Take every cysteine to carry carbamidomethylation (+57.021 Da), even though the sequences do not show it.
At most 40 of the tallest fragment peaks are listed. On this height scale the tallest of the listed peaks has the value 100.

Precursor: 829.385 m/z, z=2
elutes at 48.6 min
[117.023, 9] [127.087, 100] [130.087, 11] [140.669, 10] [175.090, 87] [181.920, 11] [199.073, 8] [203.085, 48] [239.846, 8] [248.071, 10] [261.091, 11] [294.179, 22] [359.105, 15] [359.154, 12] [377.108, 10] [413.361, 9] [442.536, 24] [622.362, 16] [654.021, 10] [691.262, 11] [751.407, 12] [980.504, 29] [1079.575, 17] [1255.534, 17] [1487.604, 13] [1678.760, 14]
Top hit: AMESCVTQESQLFK
ID confidence: fairly high
PTMs: only the fixed ones | Calculated monoisotopic mass: 1656.7487 Da | Cleavages seen: 6 of 13 | Source protein: Thiol reductant ABC exporter, CydC subunit (HMPREF9195_02274, A0AA87NP37) | Neutral mass: 1656.755 Da
Identified fragments: 175.09 a2, 203.09 b2, 980.50 y8, 294.18 y2, 1079.58 y9, 622.36 y5, 751.41 y6, 359.15 int. TQE, 130.09 y1-NH3, 261.09 int. ME, 248.07 int. SC

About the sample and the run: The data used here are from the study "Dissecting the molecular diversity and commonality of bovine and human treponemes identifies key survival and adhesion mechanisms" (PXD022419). Sample conditions: material: cell pellet. Proteins were digested with trypsin. Instrument | Q Exactive.